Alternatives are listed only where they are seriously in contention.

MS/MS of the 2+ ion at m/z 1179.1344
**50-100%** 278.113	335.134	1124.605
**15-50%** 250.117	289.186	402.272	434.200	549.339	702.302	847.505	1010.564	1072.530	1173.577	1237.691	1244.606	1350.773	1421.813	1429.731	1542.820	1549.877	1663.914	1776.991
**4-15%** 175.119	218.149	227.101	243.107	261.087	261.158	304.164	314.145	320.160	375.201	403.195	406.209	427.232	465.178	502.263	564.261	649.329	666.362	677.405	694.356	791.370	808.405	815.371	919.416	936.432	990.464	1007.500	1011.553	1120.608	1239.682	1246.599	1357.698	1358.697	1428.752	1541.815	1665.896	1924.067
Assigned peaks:
mz,ion
218.149,y2 +AK
289.186,y3 +A
402.272,y4 +L
549.339,y5 +F
677.405,y6 +Q
847.505,y8 +GL
1010.564,y9 +Y
1124.605,y10 +N
1237.691,y11 +I
1350.773,y12 +L
1421.813,y13 +A
1549.877,y14 +Q
1663.914,y15 +N
1776.991,y16 +L
1924.067,y17 +F
278.113,b2 +NY
335.134,b3 +G
434.200,b4 +V
694.356,b6 +FL
808.405,b7 +N
1007.500,b9 +QA
261.087,b2-NH3
791.370,b7-NH3
990.464,b9-NH3
250.117,a2
406.209,a4
666.362,a6
243.107,internal NQ
261.158,internal FL
304.164,internal GVF
314.145,internal NQA
320.160,internal YGV
375.201,internal FLN
427.232,internal LNQA
Sequences that fit:
#1 NYGVFLNQALINYGLQFLAAK - very high, 99%
Modifications: none
Elemental formula: C112H169N27O29
Mass error: -1.6 ppm
Share of listed intensity explained: 76%
Source protein: Serine--tRNA ligase, cytoplasmic (SES1, P07284)
Observed mass: 2356.254 Da

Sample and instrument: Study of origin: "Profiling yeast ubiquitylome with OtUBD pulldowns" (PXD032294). Taxonomy: Saccharomyces cerevisiae. Sample conditions: material: whole cell lysate, affinity pulldown eluate; medium: YPD; time: mid-exponential phase. The digest was prepared with trypsin. Instrument of acquisition: Q Exactive.